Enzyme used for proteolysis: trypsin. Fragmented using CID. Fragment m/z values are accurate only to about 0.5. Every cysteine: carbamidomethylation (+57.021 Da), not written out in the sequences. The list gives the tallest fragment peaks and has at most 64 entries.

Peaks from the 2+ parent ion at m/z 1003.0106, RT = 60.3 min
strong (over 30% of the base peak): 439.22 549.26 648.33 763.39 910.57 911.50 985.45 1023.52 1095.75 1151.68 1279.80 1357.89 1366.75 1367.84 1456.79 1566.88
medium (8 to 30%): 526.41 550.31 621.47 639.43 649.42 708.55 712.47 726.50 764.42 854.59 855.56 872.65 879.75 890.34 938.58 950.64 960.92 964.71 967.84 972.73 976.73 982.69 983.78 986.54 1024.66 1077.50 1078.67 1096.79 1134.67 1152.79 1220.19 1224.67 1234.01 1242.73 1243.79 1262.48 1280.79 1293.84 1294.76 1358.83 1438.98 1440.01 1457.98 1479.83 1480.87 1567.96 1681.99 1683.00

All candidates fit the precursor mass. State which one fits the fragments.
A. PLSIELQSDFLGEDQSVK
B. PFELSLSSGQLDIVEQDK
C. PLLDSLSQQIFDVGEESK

The answer is C, PLLDSLSQQIFDVGEESK. The b and y ion matches total 4 for A, 0 for B and 21 for C.

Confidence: 0.99
Fragment assignments:
439.22	b4
526.41	b5
549.26	y5
550.31	y5 isotope
621.47	b6-H2O
639.43	b6
648.33	y6
649.42	y6 isotope
708.55	b7-H2O
726.50	b7
763.39	y7
764.42	y7 isotope
854.59	b8
855.56	b8 isotope
910.57	y8
911.50	y8 isotope
964.71	b9-H2O
982.69	b9
983.78	b9 isotope
1023.52	y9
1024.66	y9 isotope
1095.75	b10
1096.79	b10 isotope
1134.67	y10-NH3
1151.68	y10
1152.79	y10 isotope
1224.67	b11-H2O
1242.73	b11
1243.79	b11 isotope
1279.80	y11
1280.79	y11 isotope
1357.89	b12
1358.83	b12 isotope
1366.75	y12
1367.84	y12 isotope
1438.98	b13-H2O
1440.01	b13-H2O isotope
1456.79	b13
1457.98	b13 isotope
1479.83	y13
1480.87	y13 isotope
1566.88	y14
1567.96	y14 isotope
1681.99	y15
1683.00	y15 isotope